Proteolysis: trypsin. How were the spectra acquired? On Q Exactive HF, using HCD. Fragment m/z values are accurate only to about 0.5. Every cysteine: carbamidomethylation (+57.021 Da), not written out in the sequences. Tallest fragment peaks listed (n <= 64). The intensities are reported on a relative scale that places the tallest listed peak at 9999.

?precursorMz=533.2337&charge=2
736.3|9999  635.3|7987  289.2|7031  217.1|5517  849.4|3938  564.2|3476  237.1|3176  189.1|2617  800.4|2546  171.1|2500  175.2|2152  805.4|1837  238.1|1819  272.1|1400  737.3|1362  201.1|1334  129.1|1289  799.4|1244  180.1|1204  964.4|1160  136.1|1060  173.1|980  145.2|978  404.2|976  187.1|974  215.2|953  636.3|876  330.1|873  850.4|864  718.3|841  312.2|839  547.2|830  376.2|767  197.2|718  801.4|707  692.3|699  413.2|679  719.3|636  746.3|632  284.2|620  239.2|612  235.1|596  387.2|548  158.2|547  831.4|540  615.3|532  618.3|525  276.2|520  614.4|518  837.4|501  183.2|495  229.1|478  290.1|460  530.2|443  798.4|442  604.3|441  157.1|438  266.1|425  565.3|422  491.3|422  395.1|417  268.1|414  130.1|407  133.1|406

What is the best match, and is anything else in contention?
TDLTACDNR, probability 0.99

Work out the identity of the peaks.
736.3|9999[y6]  635.3|7987[y5]  289.2|7031[y2]  217.1|5517[b2]  849.4|3938[y7]  564.2|3476[y4]  237.1|3176[?]  189.1|2617[a2]  800.4|2546[?]  171.1|2500[?]  175.2|2152[y1]  805.4|1837[?]  238.1|1819[?]  272.1|1400[y2-NH3]  737.3|1362[y6 isotope]  201.1|1334[?]  129.1|1289[?]  799.4|1244[?]  180.1|1204[?]  964.4|1160[y8]  136.1|1060[?]  173.1|980[?]  145.2|978[?]  404.2|976[y3]  187.1|974[?]  215.2|953[?]  636.3|876[y5 isotope]  330.1|873[b3]  850.4|864[y7 isotope]  718.3|841[y6-H2O]  312.2|839[b3-H2O]  547.2|830[y4-NH3]  376.2|767[?]  197.2|718[?]  801.4|707[?]  692.3|699[?]  413.2|679[b4-H2O]  719.3|636[?]  746.3|632[?]  284.2|620[?]  239.2|612[?]  235.1|596[?]  387.2|548[y3-NH3]  158.2|547[y1-NH3]  831.4|540[y7-H2O]  615.3|532[?]  618.3|525[y5-NH3]  276.2|520[?]  614.4|518[?]  837.4|501[?]  183.2|495[?]  229.1|478[?]  290.1|460[?]  530.2|443[?]  798.4|442[?]  604.3|441[?]  157.1|438[y1-H2O]  266.1|425[?]  565.3|422[y4 isotope]  491.3|422[?]  395.1|417[?]  268.1|414[?]  130.1|407[?]  133.1|406[?]

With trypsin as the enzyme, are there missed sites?
There are none.

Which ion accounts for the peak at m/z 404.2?
The peak at m/z 404.2 belongs to y3, i.e. the last 3 residues (DNR), charge 1+.

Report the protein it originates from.
NudC domain-containing protein 1 (NUDCD1, Q96RS6), residues 106 to 114.